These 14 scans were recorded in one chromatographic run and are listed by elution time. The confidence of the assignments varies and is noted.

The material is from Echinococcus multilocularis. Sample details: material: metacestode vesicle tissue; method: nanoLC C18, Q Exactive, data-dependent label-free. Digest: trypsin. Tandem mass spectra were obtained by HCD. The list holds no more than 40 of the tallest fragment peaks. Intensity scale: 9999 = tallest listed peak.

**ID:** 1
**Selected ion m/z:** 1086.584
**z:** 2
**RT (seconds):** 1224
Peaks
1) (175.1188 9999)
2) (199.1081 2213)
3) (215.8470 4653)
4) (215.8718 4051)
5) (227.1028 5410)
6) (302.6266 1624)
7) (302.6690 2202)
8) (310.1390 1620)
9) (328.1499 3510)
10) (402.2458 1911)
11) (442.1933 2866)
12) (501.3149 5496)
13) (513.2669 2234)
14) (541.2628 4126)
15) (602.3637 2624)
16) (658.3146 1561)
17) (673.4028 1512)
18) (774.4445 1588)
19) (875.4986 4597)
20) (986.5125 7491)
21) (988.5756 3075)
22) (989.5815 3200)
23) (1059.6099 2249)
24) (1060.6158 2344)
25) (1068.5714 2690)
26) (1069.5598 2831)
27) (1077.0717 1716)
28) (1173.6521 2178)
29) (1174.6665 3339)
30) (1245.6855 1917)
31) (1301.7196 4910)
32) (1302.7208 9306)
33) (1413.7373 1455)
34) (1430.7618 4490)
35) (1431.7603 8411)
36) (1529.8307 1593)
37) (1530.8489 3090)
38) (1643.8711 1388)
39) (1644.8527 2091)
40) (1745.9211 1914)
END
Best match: KAPETNVEGANAITTATPTKR picked at isotope +2 (probable) / KAPETN[Deamidated]VEGANAITTATPTKR picked at isotope +1 (unlikely)
Either deamidation, or the instrument picked a heavier isotope.
Modified residues: none
Interpreted peaks for the first candidate:
175.12 → y1
310.14 → internal PET-H2O
328.15 → internal PET
442.19 → internal PETN
501.31 → y4
541.26 → internal PETNV
602.36 → y5
673.40 → y6
774.44 → y7
875.50 → y8
988.58 → y9
989.58 → y9 M+1
1059.61 → y10
1060.62 → y10 M+1
1077.07 → prec-NH3 2+
1173.65 → y11
1301.72 → y13
1302.72 → y13 M+1
1413.74 → y14-NH3
1430.76 → y14
1431.76 → y14 M+1
1529.83 → y15
1643.87 → y16

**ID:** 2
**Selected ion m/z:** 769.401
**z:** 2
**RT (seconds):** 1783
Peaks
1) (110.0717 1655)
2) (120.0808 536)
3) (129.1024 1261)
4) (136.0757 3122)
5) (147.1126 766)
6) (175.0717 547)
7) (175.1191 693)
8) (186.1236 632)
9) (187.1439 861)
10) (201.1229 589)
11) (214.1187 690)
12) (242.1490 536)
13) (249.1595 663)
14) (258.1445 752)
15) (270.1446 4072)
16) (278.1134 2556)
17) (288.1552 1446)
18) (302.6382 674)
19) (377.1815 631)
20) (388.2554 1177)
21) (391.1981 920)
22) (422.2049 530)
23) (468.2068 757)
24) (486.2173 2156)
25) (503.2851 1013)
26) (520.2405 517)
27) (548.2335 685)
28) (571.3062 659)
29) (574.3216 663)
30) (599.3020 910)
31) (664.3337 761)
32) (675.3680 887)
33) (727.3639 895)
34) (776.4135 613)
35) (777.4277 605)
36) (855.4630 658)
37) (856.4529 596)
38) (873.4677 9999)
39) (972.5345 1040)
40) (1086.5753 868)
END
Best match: SSLYNVPTTADLQK picked at isotope +1 (confident)
Modified residues: none
Interpreted peaks:
129.10 → y1-H2O
136.08 → immonium Y
147.11 → y1
175.07 → b2
186.12 → internal NV-CO
201.12 → internal SL
214.12 → internal NV
242.15 → internal LQ
258.14 → y2-NH3
270.14 → b3-H2O
278.11 → internal YN
288.16 → b3
377.18 → internal YNV
388.26 → y3
391.20 → internal LYN
486.22 → internal PTTAD
503.29 → y4
548.23 → b5-NH3
574.32 → y5
599.30 → internal PTTADL
664.33 → b6
675.37 → y6
776.41 → y7
855.46 → y8-H2O
873.47 → y8
972.53 → y9
1086.58 → y10

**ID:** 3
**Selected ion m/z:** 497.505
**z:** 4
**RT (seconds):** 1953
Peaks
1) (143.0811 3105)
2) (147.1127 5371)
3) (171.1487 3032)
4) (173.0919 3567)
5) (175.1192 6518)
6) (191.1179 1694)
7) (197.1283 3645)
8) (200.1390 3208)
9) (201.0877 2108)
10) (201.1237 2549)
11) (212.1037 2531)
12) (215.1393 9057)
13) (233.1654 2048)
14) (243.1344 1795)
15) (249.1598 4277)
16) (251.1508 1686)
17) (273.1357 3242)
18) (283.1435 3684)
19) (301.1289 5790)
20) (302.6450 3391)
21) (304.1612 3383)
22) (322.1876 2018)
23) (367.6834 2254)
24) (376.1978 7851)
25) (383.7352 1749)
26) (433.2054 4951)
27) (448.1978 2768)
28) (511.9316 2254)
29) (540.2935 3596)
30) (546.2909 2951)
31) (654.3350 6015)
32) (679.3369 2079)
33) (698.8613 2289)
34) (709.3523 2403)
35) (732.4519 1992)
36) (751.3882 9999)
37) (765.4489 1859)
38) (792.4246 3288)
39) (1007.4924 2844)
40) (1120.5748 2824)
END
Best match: AAFYHYILSSGDRNLMK picked at isotope +1 (likely)
Interpreted peaks:
143.08 → b2
147.11 → y1
511.93 → y13 3+
698.86 → y12 2+
1007.49 → y9
1120.57 → y10

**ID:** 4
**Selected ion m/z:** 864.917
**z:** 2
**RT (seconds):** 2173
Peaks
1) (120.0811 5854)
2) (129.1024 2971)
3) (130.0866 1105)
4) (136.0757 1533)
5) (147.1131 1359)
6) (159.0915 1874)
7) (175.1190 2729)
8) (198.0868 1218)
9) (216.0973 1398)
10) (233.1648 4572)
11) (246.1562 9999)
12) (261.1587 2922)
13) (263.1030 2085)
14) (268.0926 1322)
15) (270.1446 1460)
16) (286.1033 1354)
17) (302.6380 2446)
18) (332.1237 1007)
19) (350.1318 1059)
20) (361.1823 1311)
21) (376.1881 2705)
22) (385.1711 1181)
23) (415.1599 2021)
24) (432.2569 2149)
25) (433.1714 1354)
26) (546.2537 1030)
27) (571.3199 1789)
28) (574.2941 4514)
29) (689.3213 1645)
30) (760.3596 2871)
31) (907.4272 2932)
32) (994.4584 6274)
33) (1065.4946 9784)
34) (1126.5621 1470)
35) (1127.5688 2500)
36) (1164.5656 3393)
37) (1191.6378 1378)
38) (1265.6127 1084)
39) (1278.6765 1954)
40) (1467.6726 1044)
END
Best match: IFDSTVASFADNVDAR picked at isotope +1 (confident)
Modified residues: none
Interpreted peaks:
120.08 → immonium F
175.12 → y1
233.16 → a2
246.16 → y2
261.16 → b2
263.10 → internal FD
332.12 → internal FDS-H2O
350.13 → internal FDS
361.18 → y3
376.19 → b3
546.25 → b5-H2O
574.29 → y5
689.32 → y6
760.36 → y7
907.43 → y8
994.46 → y9
1065.49 → y10
1164.57 → y11
1265.61 → y12
1467.67 → y14

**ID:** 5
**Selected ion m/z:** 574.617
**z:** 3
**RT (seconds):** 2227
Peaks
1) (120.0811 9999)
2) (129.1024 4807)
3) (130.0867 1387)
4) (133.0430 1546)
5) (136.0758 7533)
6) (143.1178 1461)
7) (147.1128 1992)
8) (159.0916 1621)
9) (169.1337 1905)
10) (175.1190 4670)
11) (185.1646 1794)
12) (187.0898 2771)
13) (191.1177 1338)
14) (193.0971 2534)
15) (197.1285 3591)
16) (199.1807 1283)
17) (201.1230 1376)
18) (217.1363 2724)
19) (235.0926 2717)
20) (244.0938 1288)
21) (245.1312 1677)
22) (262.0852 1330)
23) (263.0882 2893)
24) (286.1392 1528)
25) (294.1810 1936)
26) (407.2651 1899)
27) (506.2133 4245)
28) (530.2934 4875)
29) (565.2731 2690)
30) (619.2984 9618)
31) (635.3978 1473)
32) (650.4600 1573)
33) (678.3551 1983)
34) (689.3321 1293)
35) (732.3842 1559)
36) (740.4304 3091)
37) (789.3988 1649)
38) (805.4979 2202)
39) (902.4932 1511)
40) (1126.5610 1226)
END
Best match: MMLASLNNNILNC[Carbamidomethyl]GR picked at isotope +1 (probable)
Modified residues: carbamidomethylation on C13
Interpreted peaks:
133.04 → immonium C(cam)
175.12 → y1
235.09 → a2
263.09 → b2
506.21 → y4
619.30 → y5
732.38 → y6

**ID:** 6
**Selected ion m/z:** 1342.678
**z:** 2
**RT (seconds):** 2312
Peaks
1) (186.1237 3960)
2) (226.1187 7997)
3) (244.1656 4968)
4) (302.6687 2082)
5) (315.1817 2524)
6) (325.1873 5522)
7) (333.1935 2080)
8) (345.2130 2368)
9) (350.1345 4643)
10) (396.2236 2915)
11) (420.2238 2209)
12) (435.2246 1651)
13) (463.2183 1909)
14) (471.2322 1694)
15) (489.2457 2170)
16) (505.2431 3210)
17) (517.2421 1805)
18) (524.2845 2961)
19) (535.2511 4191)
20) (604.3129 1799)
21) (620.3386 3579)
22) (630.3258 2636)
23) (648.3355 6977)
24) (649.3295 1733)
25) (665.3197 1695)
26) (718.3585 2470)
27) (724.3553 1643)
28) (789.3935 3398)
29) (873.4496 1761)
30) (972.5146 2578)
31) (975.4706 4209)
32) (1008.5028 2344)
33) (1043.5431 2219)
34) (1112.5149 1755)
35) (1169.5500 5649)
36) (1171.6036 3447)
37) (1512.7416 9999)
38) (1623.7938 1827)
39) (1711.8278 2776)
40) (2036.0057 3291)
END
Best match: GKFSDLPQVAQPFVGHWANVC[Carbamidomethyl]TPK picked at isotope +1 (confident)
Modified residues: carbamidomethylation on C21
Interpreted peaks:
186.12 → b2
226.12 → internal PQ
244.17 → y2
315.18 → b3-H2O
325.19 → internal PQV
333.19 → b3
345.21 → y3
350.13 → internal FSD
396.22 → internal PQVA
420.22 → b4
463.22 → internal FSDL
471.23 → internal WANV
505.24 → y4
517.24 → b5-H2O
524.28 → internal PQVAQ
535.25 → b5
604.31 → y5
620.34 → a6
630.33 → b6-H2O
648.34 → b6
718.36 → y6
724.36 → internal PFVGHW
789.39 → y7
873.45 → b8
972.51 → b9
975.47 → y8
1043.54 → b10
1169.55 → y10
1171.60 → b11
1512.74 → y13
1711.83 → y15
2036.01 → y18

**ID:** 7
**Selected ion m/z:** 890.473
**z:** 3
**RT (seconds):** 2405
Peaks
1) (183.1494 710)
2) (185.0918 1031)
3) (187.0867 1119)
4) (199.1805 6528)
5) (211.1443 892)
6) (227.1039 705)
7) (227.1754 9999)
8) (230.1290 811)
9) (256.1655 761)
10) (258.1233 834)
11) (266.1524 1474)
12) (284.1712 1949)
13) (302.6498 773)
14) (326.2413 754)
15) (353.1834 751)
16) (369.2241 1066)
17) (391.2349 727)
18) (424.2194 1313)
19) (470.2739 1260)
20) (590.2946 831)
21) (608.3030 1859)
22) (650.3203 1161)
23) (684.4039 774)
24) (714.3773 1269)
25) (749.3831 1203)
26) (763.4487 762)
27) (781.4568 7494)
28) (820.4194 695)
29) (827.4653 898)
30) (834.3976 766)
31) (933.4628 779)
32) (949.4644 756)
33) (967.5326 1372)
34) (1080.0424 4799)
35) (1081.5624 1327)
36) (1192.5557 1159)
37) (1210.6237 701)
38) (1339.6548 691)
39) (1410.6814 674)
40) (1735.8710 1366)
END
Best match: LLVPSPPASAPEVAEENWPTLSVHK picked at isotope +1 (confident)
Modified residues: none
Interpreted peaks:
185.09 → internal PS
199.18 → a2
227.10 → internal PE
227.18 → b2
266.15 → internal PPA
284.17 → y2
326.24 → b3
353.18 → internal SPPA
391.23 → y7 2+
424.22 → internal PPASA
470.27 → y4
684.40 → y6
763.45 → y7-H2O
781.46 → y7
967.53 → y8
1080.04 → y20 2+
1081.56 → y9
1210.62 → y10
1339.65 → y11
1410.68 → y12
1735.87 → y15

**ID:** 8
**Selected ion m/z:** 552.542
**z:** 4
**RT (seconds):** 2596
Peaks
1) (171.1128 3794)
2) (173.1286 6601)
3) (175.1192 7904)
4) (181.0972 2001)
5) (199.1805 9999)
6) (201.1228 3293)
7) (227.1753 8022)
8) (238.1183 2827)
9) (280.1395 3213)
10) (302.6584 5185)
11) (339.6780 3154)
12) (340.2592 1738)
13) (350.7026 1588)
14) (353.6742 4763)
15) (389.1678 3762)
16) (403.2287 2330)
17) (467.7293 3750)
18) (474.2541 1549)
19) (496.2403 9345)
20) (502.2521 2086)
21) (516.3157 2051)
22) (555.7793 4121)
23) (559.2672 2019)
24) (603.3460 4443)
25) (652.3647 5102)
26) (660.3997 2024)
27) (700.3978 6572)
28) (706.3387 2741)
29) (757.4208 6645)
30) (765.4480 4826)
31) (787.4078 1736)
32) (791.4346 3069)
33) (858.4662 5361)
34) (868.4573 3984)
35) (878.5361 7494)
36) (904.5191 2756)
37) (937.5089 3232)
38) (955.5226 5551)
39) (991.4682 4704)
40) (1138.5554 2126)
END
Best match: HGGHIGFLDGFLPTGPSLLDR picked at isotope +1 (confident)
Modified residues: none
Interpreted peaks:
171.11 → internal IG
173.13 → internal SL-CO
175.12 → y1
199.18 → internal LL-CO
201.12 → internal SL
227.18 → internal LL
280.14 → b6 2+
350.70 → y6 2+
353.67 → b7 2+
389.17 → b4
403.23 → y3
467.73 → b9 2+
474.25 → a5
496.24 → b10 2+
502.25 → b5
516.32 → y4
559.27 → b6
603.35 → y5
700.40 → y6
706.34 → b7
757.42 → y7
858.47 → y8
937.51 → y9-H2O
955.52 → y9
991.47 → b10
1138.56 → b11

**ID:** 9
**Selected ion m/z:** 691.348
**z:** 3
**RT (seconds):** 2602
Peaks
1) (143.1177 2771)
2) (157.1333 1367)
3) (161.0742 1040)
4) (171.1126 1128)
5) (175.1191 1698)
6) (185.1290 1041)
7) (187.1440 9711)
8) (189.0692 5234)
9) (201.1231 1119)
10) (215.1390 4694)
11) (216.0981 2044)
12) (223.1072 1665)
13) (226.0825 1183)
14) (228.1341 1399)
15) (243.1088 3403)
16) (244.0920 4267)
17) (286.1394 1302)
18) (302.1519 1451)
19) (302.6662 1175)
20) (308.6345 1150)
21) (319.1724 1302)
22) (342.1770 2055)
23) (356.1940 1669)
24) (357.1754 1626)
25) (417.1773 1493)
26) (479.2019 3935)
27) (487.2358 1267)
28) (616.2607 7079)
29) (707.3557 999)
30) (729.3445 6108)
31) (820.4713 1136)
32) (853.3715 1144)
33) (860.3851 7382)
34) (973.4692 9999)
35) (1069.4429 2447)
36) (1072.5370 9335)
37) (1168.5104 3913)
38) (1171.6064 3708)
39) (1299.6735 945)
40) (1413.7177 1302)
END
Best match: MGIDQLNQVVLMIHC[Carbamidomethyl]GSR picked at isotope +1 (confident)
Modified residues: carbamidomethylation on C15
Interpreted peaks:
143.12 → internal GI-CO
161.07 → a2
171.11 → internal GI
175.12 → y1
189.07 → b2
216.10 → internal DQ-CO
228.13 → internal LN
243.11 → internal NQ
244.09 → internal DQ
286.14 → internal GID
302.15 → b3
308.63 → y5 2+
319.17 → y3
342.18 → internal NQV
356.19 → internal QLN
357.18 → internal IDQ
417.18 → b4
479.20 → y4
487.24 → y8 2+
616.26 → y5
707.36 → y12 2+
729.34 → y6
860.39 → y7
973.47 → y8
1072.54 → y9
1171.61 → y10
1299.67 → y11
1413.72 → y12

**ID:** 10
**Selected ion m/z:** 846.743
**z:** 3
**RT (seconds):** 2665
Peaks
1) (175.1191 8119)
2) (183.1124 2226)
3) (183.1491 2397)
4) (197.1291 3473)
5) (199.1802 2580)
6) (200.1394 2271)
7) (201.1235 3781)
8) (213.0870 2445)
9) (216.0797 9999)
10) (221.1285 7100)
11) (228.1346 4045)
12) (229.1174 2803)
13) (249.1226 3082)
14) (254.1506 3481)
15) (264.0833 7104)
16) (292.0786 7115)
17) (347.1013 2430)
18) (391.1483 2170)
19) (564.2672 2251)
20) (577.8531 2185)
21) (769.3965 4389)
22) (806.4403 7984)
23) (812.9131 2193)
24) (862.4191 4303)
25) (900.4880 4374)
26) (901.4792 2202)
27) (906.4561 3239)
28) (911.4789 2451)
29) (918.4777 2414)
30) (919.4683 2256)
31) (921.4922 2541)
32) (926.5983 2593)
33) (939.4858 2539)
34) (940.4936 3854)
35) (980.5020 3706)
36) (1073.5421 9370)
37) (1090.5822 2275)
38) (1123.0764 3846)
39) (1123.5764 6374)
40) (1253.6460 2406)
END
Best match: C[Carbamidomethyl]MVGEC[Carbamidomethyl]WSAVSDLDAVQIALRR picked at isotope +2 (probable)
Modified residues: carbamidomethylation on C1 and carbamidomethylation on C6
Interpreted peaks:
175.12 → y1
264.08 → a2
292.08 → b2
347.10 → internal GEC[Carbamidomethyl]
391.15 → b3
577.85 → y10 2+
900.49 → y16 2+
926.60 → y8
980.50 → y17 2+
1073.54 → y19 2+
1123.08 → y20 2+
1123.58 → y20 2+ M+1

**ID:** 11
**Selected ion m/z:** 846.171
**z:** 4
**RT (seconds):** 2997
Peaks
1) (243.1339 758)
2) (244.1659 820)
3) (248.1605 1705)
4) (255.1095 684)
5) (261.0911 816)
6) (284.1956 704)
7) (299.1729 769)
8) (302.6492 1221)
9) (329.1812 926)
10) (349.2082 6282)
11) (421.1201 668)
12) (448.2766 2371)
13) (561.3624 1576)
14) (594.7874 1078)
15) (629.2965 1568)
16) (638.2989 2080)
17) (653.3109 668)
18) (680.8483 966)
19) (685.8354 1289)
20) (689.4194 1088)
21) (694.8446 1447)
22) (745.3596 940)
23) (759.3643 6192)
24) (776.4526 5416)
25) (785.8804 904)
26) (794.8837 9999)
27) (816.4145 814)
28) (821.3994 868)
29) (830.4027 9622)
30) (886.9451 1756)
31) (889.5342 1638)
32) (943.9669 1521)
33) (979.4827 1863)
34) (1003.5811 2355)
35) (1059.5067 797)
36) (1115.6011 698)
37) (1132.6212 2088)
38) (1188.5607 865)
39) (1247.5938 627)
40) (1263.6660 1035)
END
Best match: GLLELHSDHADSLEAAINAC[Carbamidomethyl]MENLSQLVTTK picked at isotope +1 (confident)
Modified residues: carbamidomethylation on C20
Interpreted peaks:
243.13 → internal LE
248.16 → y2
261.09 → internal ME
284.20 → b3
299.17 → internal AIN
329.18 → internal LSQ
349.21 → y3
421.12 → internal C[Carbamidomethyl]ME
448.28 → y4
561.36 → y5
594.79 → b11 2+
629.30 → b12-H2O 2+
638.30 → b12 2+
685.84 → b13-H2O 2+
689.42 → y6
694.84 → b13 2+
759.36 → b14 2+
776.45 → y7
785.88 → b15-H2O 2+
794.88 → b15 2+
821.40 → b16-H2O 2+
830.40 → b16 2+
886.95 → b17 2+
889.53 → y8
943.97 → b18 2+
979.48 → b19 2+
1003.58 → y9
1059.51 → b20 2+
1115.60 → y10-NH3
1132.62 → y10
1188.56 → b11
1263.67 → y11

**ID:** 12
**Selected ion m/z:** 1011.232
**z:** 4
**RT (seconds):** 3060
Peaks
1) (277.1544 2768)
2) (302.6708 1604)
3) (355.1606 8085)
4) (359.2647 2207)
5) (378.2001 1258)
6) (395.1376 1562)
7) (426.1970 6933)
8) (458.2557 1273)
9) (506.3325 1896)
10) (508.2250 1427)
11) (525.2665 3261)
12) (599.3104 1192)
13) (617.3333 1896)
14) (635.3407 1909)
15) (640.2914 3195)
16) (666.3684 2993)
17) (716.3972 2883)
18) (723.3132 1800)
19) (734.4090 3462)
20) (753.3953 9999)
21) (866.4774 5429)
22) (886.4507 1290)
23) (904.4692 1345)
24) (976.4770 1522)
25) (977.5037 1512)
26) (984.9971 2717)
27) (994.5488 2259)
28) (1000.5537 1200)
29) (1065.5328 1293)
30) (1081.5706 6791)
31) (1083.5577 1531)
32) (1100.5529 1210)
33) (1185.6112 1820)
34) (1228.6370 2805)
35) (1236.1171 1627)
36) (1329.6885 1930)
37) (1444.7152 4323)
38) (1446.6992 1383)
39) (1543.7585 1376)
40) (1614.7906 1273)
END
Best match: YLTGSLVSTLTC[Carbamidomethyl]TESEEEAPQEAVDTFSQLSC[Carbamidomethyl]FIVK picked at isotope +2 (probable)
Modified residues: carbamidomethylation on C12 and carbamidomethylation on C32
Interpreted peaks:
277.15 → b2
355.16 → internal PQE
359.26 → y3
378.20 → b3
395.14 → internal SC[Carbamidomethyl]F
426.20 → internal EAPQ
506.33 → y4
508.23 → internal LSC[Carbamidomethyl]F
525.27 → internal PQEAV
617.33 → b6-H2O
635.34 → b6
640.29 → internal PQEAVD
666.37 → y5
716.40 → b7-H2O
734.41 → b7
753.40 → y6
866.48 → y7
904.47 → b9-H2O
976.48 → y17-NH3 2+
977.50 → y8-NH3
985.00 → y17 2+
994.55 → y8
1081.57 → y9
1228.64 → y10
1329.69 → y11
1444.72 → y12

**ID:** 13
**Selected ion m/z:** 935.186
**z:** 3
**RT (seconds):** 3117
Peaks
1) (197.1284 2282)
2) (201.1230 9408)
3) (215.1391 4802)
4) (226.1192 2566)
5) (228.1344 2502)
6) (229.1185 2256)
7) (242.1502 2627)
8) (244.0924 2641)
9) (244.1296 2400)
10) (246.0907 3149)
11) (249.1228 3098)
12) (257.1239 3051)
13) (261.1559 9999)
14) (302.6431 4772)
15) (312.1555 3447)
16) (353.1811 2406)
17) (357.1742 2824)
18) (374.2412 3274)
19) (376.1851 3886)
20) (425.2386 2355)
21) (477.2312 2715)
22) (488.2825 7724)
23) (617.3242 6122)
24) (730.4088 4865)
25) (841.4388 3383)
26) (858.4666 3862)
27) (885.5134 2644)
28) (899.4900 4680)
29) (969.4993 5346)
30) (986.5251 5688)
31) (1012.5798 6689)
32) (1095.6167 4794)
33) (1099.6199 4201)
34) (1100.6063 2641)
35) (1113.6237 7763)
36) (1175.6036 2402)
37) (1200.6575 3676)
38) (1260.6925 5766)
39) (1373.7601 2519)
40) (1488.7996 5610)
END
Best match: SLISVRNELTFLDLTIQQIENLNK picked at isotope +2 (confident)
Modified residues: none
Interpreted peaks:
197.13 → internal LT-H2O
201.12 → b2
215.14 → internal LT
228.13 → internal NL
229.12 → internal LD
242.15 → internal IQ
244.09 → internal NE
244.13 → y2-NH3
249.12 → internal TF
257.12 → internal QQ
261.16 → y2
357.17 → internal NEL
374.24 → y3
376.19 → internal FLD
477.23 → internal TFLD
488.28 → y4
617.32 → y5
730.41 → y6
841.44 → y7-NH3
858.47 → y7
899.49 → b8
969.50 → y8-NH3
986.53 → y8
1012.58 → b9
1095.62 → b10-H2O
1113.62 → b10
1200.66 → y10
1260.69 → b11
1488.80 → b13

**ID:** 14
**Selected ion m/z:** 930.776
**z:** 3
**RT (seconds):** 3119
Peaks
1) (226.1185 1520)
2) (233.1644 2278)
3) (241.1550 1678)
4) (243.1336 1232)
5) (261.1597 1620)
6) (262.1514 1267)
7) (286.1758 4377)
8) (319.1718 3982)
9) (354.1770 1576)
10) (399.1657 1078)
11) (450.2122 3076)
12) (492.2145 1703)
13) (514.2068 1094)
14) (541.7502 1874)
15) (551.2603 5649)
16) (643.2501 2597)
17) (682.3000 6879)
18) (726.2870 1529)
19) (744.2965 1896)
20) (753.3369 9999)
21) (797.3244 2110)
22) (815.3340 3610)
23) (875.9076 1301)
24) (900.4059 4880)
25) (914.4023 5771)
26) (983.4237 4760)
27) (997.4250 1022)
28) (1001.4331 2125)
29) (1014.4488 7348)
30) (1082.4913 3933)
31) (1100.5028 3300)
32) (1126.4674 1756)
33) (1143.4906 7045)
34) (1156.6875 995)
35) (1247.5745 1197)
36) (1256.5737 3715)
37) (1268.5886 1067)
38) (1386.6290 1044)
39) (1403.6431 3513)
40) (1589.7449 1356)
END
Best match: SVVPGAGAC[Carbamidomethyl]ETAVSVFLENFAMTMGSR picked at isotope +2 (confident)
Modified residues: carbamidomethylation on C9
Interpreted peaks:
226.12 → internal PGA
233.16 → internal FL-CO
243.13 → internal LE
261.16 → internal FL
262.15 → y2
286.18 → b3
319.17 → y3
354.18 → internal PGAGA
450.21 → y4
514.21 → internal PGAGAC[Carbamidomethyl]
551.26 → y5
682.30 → y6
753.34 → y7
900.41 → y8
997.43 → y9-NH3
1014.45 → y9
1082.49 → b12-H2O
1100.50 → b12
1126.47 → y10-NH3
1143.49 → y10
1256.57 → y11
1268.59 → b14-H2O
1386.63 → y12-NH3
1403.64 → y12
1589.74 → y14